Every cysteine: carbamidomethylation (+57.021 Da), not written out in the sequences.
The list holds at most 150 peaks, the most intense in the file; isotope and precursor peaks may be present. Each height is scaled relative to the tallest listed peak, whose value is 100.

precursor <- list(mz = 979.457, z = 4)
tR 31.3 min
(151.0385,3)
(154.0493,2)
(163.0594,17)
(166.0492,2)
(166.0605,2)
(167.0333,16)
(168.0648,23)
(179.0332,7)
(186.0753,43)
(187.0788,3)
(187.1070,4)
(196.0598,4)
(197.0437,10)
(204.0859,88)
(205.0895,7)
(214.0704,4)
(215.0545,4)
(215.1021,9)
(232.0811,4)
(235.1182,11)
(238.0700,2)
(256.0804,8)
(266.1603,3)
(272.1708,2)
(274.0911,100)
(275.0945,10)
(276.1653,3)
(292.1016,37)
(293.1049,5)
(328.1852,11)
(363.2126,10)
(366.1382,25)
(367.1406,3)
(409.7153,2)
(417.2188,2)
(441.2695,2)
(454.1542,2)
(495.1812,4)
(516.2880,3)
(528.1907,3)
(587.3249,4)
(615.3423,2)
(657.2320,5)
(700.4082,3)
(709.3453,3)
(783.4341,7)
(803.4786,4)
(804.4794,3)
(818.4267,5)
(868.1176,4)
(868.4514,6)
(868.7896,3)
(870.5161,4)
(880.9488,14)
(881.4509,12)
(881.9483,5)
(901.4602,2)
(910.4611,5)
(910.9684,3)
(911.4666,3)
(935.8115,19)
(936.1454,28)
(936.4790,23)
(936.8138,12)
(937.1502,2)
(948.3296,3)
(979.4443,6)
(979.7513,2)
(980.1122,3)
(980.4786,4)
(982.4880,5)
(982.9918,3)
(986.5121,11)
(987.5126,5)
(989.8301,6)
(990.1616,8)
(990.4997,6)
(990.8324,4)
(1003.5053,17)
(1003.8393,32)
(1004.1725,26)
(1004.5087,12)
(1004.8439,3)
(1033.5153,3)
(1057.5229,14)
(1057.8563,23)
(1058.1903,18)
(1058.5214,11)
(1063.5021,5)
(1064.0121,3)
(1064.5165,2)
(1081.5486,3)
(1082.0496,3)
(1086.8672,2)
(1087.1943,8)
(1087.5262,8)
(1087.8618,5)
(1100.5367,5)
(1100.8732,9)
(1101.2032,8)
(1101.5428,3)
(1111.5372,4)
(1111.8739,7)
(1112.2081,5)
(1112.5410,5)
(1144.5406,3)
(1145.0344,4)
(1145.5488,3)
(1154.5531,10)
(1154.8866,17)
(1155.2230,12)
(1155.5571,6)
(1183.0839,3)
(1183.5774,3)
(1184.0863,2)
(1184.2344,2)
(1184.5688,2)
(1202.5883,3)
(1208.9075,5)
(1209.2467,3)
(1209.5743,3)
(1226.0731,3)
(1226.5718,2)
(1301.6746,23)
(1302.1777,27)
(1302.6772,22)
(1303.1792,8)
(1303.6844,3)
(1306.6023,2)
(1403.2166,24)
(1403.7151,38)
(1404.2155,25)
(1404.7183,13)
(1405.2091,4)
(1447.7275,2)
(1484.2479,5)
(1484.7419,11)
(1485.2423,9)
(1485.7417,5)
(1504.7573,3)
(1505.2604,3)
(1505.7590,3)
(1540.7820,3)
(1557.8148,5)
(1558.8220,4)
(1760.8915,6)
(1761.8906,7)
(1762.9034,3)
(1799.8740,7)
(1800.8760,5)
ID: no reliable match
Measured neutral mass: 3913.799 Da

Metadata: The peptides come from proteins digested with trypsin. Peptides were fragmented with HCD.